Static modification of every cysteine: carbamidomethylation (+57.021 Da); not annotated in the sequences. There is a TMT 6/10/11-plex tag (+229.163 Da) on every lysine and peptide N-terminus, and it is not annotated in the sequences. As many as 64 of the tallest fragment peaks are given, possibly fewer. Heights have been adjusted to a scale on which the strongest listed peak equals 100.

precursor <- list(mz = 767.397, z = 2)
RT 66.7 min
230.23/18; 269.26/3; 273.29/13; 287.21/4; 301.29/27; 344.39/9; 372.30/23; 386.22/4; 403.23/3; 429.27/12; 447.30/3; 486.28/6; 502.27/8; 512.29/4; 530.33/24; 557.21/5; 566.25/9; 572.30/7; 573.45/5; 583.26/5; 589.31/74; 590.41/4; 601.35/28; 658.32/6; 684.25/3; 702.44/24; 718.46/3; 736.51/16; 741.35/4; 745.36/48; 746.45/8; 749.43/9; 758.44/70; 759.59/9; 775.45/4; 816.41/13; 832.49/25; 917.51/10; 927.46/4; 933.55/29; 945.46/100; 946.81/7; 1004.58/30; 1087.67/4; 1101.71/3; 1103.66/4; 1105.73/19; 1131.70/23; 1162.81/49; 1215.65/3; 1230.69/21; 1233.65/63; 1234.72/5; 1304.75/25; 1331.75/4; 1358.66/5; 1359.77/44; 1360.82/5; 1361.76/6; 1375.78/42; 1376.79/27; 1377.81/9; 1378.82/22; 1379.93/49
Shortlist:
* AAGTATGGEWVER, probability 99%
Formula: C63[13C]4H105N18[15N]O22 | Source protein: GPR1/FUN34/yaaH family protein (PAPYR_6476, A0ABQ8UF80) | Organism: Paratrimastix pyriformis | Measured neutral mass: 1532.779 Da
Peak assignments: a1 (273.29), y2-NH3 (287.21), b1 (301.29), a2 (344.39), b2 (372.30), y3-NH3 (386.22), y3 (403.23), b3 (429.27), b4-H2O (512.29), b4 (530.33), y4-NH3 (572.30), b5-H2O (583.26), y4 (589.31), y4 isotope (590.41), b5 (601.35), b6 (702.44), y5 (718.46), b7-H2O (741.35), precursor-H2O^2 (758.44), y6 (775.45), b8 (816.41), y7 (832.49), a9 (917.51), b9-H2O (927.46), y8 (933.55), b9 (945.46), y9 (1004.58), y10-H2O (1087.67), a10 (1103.66), y10 (1105.73), b10 (1131.70), y11 (1162.81), y12-H2O (1215.65), b11 (1230.69), y12 (1233.65), y12 isotope (1234.72), a12 (1331.75), b12 (1359.77), b12 isotope (1360.82)

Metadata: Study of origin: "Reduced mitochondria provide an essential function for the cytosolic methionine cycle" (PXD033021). The sample is from Paratrimastix pyriformis. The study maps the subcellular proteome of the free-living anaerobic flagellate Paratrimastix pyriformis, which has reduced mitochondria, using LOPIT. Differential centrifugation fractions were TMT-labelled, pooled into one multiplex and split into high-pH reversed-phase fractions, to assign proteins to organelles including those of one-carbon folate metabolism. Digested with trypsin. Instrument = Orbitrap Fusion; fragmentation = CID. Fragment tolerance: 0.5 m/z.